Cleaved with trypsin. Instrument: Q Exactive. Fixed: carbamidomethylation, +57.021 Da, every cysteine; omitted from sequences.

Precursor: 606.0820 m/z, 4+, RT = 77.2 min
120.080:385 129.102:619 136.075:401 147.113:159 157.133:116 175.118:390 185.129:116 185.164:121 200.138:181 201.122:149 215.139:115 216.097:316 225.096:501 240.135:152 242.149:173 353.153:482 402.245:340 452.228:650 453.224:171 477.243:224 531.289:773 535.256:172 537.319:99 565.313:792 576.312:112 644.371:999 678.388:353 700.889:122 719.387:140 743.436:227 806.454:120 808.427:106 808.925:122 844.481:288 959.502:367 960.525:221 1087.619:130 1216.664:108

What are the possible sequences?
SHQVLLQSQLAEKDTVIENLR
Confidence: confident, 99%

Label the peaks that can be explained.
175.118 -> y1; 402.245 -> y3; 531.289 -> y4; 644.371 -> y5; 743.436 -> y6; 844.481 -> y7; 959.502 -> y8; 1087.619 -> y9; 1216.664 -> y10; 700.889 -> y12(2+); 808.427 -> y14(2+); 225.096 -> b2; 353.153 -> b3; 452.228 -> b4; 565.313 -> b5; 678.388 -> b6; 806.454 -> b7; 157.133 -> int. LA-CO; 185.129 -> int. LA; 201.122 -> int. TV; 216.097 -> int. QS; 242.149 -> int. LQ; 808.925 -> y14(2+) isotope

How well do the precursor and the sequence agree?
The theoretical m/z is 606.0829, which gives an error of -1.4 ppm.

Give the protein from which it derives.
General vesicular transport factor p115 (Uso1, P41542), residues 744 to 764.